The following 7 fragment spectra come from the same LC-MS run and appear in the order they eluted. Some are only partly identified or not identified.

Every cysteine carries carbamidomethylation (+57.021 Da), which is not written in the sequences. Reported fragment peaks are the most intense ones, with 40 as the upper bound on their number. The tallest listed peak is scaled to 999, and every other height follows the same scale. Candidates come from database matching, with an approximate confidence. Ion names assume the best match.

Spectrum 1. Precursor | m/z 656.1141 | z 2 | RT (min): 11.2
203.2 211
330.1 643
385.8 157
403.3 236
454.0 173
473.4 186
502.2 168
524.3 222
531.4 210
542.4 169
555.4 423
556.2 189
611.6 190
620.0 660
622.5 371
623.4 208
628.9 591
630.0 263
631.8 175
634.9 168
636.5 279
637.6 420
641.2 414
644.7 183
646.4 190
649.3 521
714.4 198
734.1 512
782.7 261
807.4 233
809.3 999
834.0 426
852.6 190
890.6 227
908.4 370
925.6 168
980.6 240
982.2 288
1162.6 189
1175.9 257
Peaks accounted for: nothing assigned
Suggested sequence: no confident match

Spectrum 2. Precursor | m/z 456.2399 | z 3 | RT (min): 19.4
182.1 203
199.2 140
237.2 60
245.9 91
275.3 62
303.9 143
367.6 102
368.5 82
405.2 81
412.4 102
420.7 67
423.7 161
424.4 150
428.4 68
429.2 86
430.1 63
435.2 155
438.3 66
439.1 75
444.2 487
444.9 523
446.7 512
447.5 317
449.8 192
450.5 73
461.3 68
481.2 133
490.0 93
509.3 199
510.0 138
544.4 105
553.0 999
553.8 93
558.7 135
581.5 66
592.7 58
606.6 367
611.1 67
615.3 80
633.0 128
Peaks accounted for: {"509.3": "y5", "606.6": "y6 +P", "303.9": "y6++", "367.6": "y7++ +K", "424.4": "y8++ +L", "481.2": "y9++ +L", "553.0": "y11++ +SG", "611.1": "b12++", "435.2": "y4-NH3", "615.3": "b6-H2O"}
Suggested sequence: DM(+15.99)SGLLKPGAAYK
Certainty: 85%

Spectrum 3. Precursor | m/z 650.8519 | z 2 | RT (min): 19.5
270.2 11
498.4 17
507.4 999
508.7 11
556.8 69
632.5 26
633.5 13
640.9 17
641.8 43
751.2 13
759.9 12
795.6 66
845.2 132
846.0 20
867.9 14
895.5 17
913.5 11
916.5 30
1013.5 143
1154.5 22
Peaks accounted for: {"916.5": "y8", "1013.5": "y9 +P", "507.4": "y9++", "556.8": "y10++ +V", "1154.5": "b11", "641.8": "precursor-H2O++"}
Suggested sequence: STVPPGTCQIIK
Certainty: 90%

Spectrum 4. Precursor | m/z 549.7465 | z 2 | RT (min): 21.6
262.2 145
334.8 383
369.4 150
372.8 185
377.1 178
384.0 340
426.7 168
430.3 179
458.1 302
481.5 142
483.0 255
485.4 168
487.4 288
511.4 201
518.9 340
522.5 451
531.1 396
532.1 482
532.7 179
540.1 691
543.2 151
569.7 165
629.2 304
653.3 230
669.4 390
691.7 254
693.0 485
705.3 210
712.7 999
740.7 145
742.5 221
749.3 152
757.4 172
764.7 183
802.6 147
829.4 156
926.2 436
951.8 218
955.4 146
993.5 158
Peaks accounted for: {"522.5": "y5", "669.4": "y6 +F", "740.7": "y7 +A", "430.3": "b5"}
Suggested sequence: GDADAFNGGFK
Certainty: 60%

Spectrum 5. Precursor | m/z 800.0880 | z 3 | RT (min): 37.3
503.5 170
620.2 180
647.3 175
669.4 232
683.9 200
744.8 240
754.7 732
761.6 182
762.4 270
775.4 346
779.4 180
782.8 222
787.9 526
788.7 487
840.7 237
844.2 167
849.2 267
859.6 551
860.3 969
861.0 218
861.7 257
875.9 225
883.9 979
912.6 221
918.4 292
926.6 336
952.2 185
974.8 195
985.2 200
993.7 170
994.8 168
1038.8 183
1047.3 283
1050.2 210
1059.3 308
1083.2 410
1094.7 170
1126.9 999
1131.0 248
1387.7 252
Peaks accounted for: {"762.4": "y8", "849.2": "y9 +S", "775.4": "b13++", "875.9": "b15++ +SN", "926.6": "b16++ +T", "1047.3": "b19++ +GGQ", "1083.2": "b20++ +A", "1126.9": "b21++ +S", "669.4": "y13-H2O++"}
Suggested sequence: KNINVFVLDTEIYSNTGGQASK
Certainty: 55%

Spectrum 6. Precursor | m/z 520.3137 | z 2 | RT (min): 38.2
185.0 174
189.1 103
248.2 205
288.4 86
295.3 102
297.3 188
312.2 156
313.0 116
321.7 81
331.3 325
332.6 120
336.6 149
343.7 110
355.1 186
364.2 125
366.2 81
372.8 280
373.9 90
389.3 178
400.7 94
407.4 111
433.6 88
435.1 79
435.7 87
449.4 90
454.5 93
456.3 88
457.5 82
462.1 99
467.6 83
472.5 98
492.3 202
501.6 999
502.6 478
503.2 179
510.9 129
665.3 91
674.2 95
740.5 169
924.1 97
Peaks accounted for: nothing assigned
Suggested sequence: no reliable match

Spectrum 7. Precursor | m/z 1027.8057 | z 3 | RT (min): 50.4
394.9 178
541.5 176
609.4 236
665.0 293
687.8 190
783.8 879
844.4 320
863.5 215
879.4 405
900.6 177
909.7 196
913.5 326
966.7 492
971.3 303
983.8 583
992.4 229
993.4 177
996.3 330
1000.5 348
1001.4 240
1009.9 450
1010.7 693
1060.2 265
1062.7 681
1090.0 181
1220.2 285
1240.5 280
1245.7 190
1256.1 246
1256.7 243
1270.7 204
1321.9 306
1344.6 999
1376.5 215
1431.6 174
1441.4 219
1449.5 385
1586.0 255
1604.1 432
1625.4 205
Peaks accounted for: {"1062.7": "y9", "1376.5": "y12 +LSN", "1000.5": "y17++", "1344.6": "b13", "1010.7": "b19++", "1321.9": "b25++", "844.4": "b16-H2O++", "1256.7": "b24-H2O++", "1245.7": "b12 or y11-H2O"}
Suggested sequence: ETGATGSEYADYVMETLSNPNLDAIYEK
Certainty: 60%

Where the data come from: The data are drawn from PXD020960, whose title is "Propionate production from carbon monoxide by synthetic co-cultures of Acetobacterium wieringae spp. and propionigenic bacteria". Species listed for the study: Acetobacterium wieringae and Anaerotignum neopropionicum DSM 3847. Sample details: strain: Acetobacterium wieringae strain JM + Anaerotignum neopropionicum DSM 3847; material: cell pellet; treatment: carbon monoxide with 20 mM acetate; medium: basal medium with 1 mM formate, 0.1 g/L yeast extract, 20 mM acetate, CO/N2/CO2 (50:30:20) headspace; time: day 4; extract: SDS lysate, in-gel trypsin digest; fraction: gel slice 1. The digesting enzyme was trypsin. Setup: LTQ Orbitrap, CID. Fragment tolerance: 0.5 m/z.